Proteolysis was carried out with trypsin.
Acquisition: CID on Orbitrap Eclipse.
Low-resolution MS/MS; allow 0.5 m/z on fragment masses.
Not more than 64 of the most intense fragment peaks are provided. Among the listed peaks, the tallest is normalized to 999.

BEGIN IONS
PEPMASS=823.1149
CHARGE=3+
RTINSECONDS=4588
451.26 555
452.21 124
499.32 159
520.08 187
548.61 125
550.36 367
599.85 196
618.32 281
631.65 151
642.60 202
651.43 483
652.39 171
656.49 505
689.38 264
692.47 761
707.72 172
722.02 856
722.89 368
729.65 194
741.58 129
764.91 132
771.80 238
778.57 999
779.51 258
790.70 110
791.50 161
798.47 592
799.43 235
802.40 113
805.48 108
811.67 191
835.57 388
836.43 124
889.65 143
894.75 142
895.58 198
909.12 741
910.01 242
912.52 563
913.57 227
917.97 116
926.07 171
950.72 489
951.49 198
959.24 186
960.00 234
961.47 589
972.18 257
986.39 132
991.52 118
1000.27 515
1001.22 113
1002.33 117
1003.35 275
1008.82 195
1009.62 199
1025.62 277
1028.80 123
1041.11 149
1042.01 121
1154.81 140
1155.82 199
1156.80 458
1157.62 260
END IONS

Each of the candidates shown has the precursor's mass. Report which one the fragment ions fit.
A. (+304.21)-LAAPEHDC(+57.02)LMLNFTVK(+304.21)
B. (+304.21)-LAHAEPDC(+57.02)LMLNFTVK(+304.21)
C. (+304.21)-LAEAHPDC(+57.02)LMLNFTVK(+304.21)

Pick C, (+304.21)-LAEAHPDC(+57.02)LMLNFTVK(+304.21). Matches (b and y ions) = 16 for A, 16 for B and 19 for C.

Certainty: very high, 99%
Peak labels: 451.26 y(1) +K(+304.21), 550.36 y(2) +V, 651.43 y(3) +T, 798.47 y(4) +F, 912.52 y(5) +N, 1025.62 y(6) +L, 1156.80 y(7) +M, 618.32 b(3) +(+304.21)-LAE, 689.38 b(4) +A, 599.85 b(8)^2, 656.49 b(9)^2 +L, 722.02 b(10)^2 +M, 778.57 b(11)^2 +L, 835.57 b(12)^2 +N, 909.12 b(13)^2 +F, 452.21 y(1) M+1, 652.39 y(3) M+1, 799.43 y(4) M+1, 913.57 y(5) M+1, 1157.62 y(7) M+1